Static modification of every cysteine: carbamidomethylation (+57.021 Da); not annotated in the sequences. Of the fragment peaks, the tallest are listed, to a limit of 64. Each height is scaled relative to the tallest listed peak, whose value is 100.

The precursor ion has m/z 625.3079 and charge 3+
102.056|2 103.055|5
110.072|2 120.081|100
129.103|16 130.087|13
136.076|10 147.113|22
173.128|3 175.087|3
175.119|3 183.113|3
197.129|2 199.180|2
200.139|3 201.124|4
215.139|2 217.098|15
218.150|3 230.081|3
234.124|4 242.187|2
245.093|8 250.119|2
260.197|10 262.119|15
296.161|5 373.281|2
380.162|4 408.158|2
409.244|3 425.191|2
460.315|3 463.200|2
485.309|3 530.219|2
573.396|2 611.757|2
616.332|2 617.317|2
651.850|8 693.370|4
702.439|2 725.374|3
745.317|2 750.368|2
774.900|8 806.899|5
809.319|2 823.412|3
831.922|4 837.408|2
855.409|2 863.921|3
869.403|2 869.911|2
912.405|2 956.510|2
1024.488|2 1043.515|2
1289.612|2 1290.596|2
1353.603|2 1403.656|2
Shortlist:
#1 FNYM[+15.9949]AEREDELSLIK (prob. 99%)
Precursor mass error: +4.9 ppm | Intensity explained: 74% | Bond coverage: 12 of 14 | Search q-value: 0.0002 | Organism: Homo sapiens | Neutral mass: 1872.902 Da | Stretches of unproven order: E6-E8
Identified fragments: 147.11 y1; 260.20 y2; 373.28 y3; 460.32 y4; 573.40 y5; 702.44 y6; 409.24 y7^2; 616.33 y10^2; 651.85 y11^2; 725.37 y12^2; 806.90 y13^2; 863.92 y14^2; 262.12 b2; 129.10 y1-18; 130.09 y1-17; 242.19 y2-18; 693.37 y12-64^2; 774.90 y13-64^2; 831.92 y14-64^2; 245.09 b2-17; 408.16 b3-17; 855.41 b14-18^2; 234.12 a2; 173.13 int LS-28; 183.11 int LS-18; 201.12 int LS; 530.22 int ERED; 102.06 immonium E; 120.08 immonium F; 136.08 immonium Y

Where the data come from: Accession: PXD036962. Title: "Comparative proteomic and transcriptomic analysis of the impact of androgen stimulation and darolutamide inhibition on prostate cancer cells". The biological material was derived from Homo sapiens. Conditions of this sample: strain: VCaP; material: prostate cancer cell line. Proteins were subjected to digestion with trypsin. These are HCD spectra acquired on Q Exactive Plus.